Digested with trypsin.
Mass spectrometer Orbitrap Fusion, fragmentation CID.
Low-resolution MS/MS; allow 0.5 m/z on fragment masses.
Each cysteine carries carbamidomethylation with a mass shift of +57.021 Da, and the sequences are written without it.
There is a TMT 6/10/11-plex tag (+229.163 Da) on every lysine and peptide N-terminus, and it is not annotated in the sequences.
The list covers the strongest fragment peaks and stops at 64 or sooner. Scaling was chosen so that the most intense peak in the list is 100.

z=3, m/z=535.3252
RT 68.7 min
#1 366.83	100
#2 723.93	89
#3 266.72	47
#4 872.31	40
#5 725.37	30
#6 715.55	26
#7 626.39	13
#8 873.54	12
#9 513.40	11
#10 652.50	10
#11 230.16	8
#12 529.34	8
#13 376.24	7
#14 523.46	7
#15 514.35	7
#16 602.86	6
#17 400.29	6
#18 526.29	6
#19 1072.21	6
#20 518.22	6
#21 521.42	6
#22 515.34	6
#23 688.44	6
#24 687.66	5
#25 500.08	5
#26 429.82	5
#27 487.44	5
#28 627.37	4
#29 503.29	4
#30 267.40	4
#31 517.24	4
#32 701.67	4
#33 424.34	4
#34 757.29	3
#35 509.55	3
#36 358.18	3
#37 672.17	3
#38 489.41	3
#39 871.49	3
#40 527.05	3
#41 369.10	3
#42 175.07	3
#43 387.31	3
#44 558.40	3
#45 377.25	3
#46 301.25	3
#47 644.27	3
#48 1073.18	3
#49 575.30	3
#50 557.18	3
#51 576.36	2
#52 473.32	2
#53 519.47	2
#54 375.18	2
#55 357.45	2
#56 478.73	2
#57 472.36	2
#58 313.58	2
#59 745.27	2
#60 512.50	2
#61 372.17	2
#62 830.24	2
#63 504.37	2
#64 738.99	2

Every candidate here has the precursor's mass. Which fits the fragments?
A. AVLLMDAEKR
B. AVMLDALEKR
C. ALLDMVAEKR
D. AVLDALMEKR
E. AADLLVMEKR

Candidate A: AVLLMDAEKR.

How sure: 99%
Fragment assignments:
175.07 y1
266.72 y2^2
301.25 b1
366.83 y4^2
372.17 a2
400.29 b2
424.34 y5^2
513.40 b3
602.86 y8^2
626.39 b4
627.37 b4+i
652.50 y9^2
715.55 b9^2
872.31 b6